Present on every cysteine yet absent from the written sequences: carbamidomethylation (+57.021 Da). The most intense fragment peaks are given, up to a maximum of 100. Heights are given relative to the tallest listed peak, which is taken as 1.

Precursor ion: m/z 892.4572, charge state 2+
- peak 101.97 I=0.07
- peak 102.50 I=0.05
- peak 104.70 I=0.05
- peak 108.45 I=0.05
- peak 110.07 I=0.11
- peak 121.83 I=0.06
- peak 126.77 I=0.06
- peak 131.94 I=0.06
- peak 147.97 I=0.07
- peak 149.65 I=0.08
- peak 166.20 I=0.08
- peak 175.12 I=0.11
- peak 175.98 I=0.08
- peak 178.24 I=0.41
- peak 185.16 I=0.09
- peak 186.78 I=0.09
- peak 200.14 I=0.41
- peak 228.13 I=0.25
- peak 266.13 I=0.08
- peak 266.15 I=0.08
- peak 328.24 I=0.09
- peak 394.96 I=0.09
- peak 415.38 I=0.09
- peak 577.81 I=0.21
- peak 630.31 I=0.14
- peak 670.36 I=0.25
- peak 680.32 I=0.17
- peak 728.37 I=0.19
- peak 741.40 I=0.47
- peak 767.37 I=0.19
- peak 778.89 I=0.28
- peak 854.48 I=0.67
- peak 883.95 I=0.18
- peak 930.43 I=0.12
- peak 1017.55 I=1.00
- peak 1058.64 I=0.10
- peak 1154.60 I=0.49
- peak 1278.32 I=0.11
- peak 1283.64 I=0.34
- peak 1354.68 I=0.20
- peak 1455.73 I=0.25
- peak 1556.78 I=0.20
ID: NITTAEHYLAGIH[Oxidation]ATR (medium, 70%)
Observed mass: 1782.900 Da
Peaks accounted for: 110.07 = immonium H, 175.12 = y1, 200.14 = a2, 228.13 = b2, 577.81 = y10++, 630.31 = b6, 670.36 = y6, 728.37 = y13++, 741.40 = y7, 767.37 = b7, 778.89 = y14++, 854.48 = y8, 883.95 = parent-NH3++, 930.43 = b8, 1017.55 = y9, 1154.60 = y10, 1283.64 = y11, 1354.68 = y12, 1455.73 = y13, 1556.78 = y14

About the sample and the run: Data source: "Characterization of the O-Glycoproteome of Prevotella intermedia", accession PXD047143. organism=Prevotella intermedia ATCC 25611 = DSM 20706. The protease here was trypsin. Spectra were acquired on Orbitrap Fusion Lumos.